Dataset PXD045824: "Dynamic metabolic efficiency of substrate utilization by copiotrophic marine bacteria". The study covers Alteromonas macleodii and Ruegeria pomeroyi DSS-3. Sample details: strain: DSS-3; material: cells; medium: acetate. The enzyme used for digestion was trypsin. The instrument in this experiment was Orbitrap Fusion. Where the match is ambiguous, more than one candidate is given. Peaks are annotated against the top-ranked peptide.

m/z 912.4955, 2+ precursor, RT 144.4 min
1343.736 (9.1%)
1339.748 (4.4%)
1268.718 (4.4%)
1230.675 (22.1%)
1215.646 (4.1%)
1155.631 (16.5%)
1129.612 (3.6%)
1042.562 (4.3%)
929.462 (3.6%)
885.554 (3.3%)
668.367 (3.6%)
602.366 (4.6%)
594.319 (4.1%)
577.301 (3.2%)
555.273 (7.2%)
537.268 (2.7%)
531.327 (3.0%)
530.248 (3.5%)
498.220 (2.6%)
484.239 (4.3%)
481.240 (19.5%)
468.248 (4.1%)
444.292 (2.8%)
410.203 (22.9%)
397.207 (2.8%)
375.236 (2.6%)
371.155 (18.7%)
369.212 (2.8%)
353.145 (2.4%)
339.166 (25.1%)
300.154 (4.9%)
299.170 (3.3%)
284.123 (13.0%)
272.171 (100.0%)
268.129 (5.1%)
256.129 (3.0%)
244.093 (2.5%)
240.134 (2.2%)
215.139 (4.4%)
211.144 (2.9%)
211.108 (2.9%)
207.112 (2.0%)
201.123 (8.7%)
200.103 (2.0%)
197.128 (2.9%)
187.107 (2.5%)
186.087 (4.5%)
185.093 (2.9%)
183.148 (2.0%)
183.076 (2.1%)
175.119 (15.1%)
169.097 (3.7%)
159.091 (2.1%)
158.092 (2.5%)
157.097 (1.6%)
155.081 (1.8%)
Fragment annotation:
175.119: y1+
444.292: y4+
531.327: y5+
602.366: y6+
885.554: y9+
1129.612: y11+
1230.675: y12+
1343.736: y13+
211.108: b2+
268.129: b3+
339.166: b4+
410.203: b5+
481.240: b6+
594.319: b7+
158.092: y1-NH3+
240.134: a3+
200.103: GAA internal
300.154: DAL internal
Top candidate: LD(-h2o)GAAAITEDALVASGLVR - high, 85%
Chemical formula: C79H134N22O27; Share of listed intensity explained: 37%; Measured neutral mass: 1822.976 Da